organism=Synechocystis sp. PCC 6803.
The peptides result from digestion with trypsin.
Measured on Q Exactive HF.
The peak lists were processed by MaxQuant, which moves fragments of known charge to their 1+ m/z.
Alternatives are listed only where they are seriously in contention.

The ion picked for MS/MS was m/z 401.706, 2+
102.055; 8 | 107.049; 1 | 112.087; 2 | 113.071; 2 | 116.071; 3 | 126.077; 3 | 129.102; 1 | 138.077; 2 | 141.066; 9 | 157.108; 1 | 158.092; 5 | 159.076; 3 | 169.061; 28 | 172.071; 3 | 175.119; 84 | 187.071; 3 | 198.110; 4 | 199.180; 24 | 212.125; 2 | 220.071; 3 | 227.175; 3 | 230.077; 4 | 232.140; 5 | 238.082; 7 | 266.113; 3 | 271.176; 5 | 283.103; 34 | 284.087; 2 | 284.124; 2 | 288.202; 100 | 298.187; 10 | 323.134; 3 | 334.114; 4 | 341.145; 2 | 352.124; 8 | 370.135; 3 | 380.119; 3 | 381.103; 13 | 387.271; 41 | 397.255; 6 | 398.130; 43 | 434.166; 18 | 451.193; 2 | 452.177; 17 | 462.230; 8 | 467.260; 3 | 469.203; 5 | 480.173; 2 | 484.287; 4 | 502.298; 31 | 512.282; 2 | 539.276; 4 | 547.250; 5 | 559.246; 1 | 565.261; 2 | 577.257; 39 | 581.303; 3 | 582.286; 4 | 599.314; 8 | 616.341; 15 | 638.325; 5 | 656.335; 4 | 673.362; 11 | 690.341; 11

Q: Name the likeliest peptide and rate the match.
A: EGNDVIR
Estimated confidence: confident, 99%

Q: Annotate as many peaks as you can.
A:
a1 102.055
immonium R-NH3 112.087
y1-H2O 157.108
y1-NH3 158.092
a2 159.076
b2-H2O 169.061
int GN 172.071
y1 175.119
b2 187.071
int ND 230.077
y2-NH3 271.176
b3-H2O 283.103
b3-NH3 284.087
y2 288.202
y3 387.271
b4-H2O 398.130
y4-H2O 484.287
y4 502.298
y5-NH3 599.314
y5 616.341
y6-NH3 656.335
y6 673.362